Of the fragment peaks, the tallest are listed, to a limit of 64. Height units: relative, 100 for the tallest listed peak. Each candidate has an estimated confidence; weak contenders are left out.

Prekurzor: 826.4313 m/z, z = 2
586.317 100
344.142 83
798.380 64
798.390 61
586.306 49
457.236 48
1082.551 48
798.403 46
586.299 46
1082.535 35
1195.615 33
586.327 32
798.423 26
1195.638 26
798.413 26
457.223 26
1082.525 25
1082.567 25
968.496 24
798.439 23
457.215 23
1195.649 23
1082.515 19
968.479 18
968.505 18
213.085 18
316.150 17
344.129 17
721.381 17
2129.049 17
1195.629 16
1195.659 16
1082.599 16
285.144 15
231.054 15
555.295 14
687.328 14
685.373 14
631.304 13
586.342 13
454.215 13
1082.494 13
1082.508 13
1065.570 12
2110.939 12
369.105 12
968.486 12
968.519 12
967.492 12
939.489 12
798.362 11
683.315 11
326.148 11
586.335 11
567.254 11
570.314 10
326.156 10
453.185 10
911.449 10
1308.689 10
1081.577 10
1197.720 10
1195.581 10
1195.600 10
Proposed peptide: DDILINGLPDWRQP
Estimated confidence: almost certain, 99%
Next best: none
Modifications: none
Chemical formula: C74H114N20O23
Monoisotopic mass: 1650.8366 Da
Mass error: +6.9 ppm
Intensity explained: 27%
Bond coverage: 8 of 13
Protein match: DnaJ homolog subfamily C member 1 (DNAJC1, Q96KC8)
Protein positions: 126-139
Taxon: Homo sapiens
Neutral mass: 1650.848 Da
Residues the ladder does not order: P9-D10, W11-P14
What each peak is:
- 231.054: b2+
- 316.150: a3+
- 344.142: b3+
- 457.223: b4+
- 570.314: b5+
- 586.306: y4+
- 683.315: y5-H2O+
- 798.390: y6+
- 911.449: y7+
- 968.496: y8+
- 1082.535: y9+
- 1195.615: y10+
- 1308.689: y11+

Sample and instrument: Sample source (organism): Homo sapiens. Conditions of this sample: run type: fraction series; strain: IHW09063; material: HLA-homozygous B lymphoblastoid cells; medium: RPMI with 15% fetal bovine serum and sodium pyruvate; extract: HLA-DQ-bound peptides (SPVL3 antibody affinity eluate); fraction: RP-HPLC fraction 24. Digestion: none; peptides measured without protease treatment. Instrument | TripleTOF 5600.